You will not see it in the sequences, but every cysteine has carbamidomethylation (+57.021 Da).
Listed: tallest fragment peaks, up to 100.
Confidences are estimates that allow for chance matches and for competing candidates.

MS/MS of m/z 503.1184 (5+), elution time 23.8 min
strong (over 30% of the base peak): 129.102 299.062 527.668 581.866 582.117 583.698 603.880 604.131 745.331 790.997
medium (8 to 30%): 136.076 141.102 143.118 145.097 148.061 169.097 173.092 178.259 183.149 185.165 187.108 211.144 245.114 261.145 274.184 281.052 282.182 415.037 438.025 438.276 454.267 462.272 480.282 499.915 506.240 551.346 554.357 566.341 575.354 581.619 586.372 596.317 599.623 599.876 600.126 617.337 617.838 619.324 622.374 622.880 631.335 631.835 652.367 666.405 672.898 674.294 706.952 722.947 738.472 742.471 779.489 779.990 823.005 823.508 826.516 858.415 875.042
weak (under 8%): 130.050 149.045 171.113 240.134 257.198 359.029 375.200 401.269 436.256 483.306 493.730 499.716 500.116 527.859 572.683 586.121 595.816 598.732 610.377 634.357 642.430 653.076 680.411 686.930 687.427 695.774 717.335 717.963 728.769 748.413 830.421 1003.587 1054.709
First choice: VAQKKKISQKKLKKQKLMARE
Probability correct: 90%
Modified residues: none
Precursor mass error: -0.6 ppm
Intensity explained: 13%
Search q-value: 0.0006
Protein: Large ribosomal subunit protein uL22 (RPL17, P18621)
Taxon: Homo sapiens
Measured neutral mass: 2510.556 Da
Order taken from the database: S8-K10, K13-K16, A19-R20
Fragment ions: 148.061 is y1, 245.114 is y4-NH3++, 622.880 is y10++, 506.240 is y4, 619.324 is y5, 143.118 is a2, 738.472 is y18+++, 566.341 is y9++, 499.915 is parent-NH3^5 isotope, 572.683 is y14+++, 695.774 is y17+++, 171.113 is b2, 687.427 is y11++ isotope, 130.050 is y1-H2O, 483.306 is y20^5, 610.377 is y15+++, 686.930 is y11++, 375.200 is y3, 653.076 is y16+++, 499.716 is parent-NH3^5, 500.116 is parent-NH3^5 2nd isotope

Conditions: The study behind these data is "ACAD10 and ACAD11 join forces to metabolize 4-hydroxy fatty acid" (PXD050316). The specimen is from Homo sapiens. The sample: material: cell lysate affinity pull-down; extract: anti-HA pull-down. Peptides were generated by digestion with Glu-C. Fragment spectra were generated by HCD and measured on Orbitrap Fusion Lumos.